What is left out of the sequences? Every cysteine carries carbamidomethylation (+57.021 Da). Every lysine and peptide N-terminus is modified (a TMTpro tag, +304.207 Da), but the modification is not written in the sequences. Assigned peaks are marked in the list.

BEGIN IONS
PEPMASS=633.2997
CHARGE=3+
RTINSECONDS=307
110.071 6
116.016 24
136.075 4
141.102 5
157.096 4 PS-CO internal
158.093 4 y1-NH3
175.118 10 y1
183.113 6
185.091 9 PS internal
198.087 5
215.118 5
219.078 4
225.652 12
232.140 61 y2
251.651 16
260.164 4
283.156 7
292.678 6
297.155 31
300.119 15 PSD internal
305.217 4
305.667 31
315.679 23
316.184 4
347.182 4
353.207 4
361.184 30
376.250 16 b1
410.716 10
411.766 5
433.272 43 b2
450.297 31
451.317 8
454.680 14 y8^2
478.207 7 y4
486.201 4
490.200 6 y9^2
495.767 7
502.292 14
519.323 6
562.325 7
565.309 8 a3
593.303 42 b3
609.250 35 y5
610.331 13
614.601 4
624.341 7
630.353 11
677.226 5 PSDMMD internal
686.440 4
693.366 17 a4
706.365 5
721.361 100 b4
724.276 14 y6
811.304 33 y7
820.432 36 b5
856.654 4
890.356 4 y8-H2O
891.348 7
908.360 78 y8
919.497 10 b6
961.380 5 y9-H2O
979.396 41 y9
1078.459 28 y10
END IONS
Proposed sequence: AGCQVVAPSDMMDGR, 99%
Elemental formula: C70[13C]7H129N21[15N]2O26S3 | Theoretical neutral mass: 1896.8817 Da | Mass error: -2.3 ppm | Matched intensity: 63% | Cleavages seen: 13 of 14 | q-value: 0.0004 | Neutral mass: 1896.877 Da | Stretches of unproven order: M12-D13

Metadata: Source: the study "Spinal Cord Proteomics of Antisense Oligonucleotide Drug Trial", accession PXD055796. Material from Homo sapiens was analysed. Proteolysis: trypsin. Instrument used: Orbitrap Astral. Fragmentation used: HCD.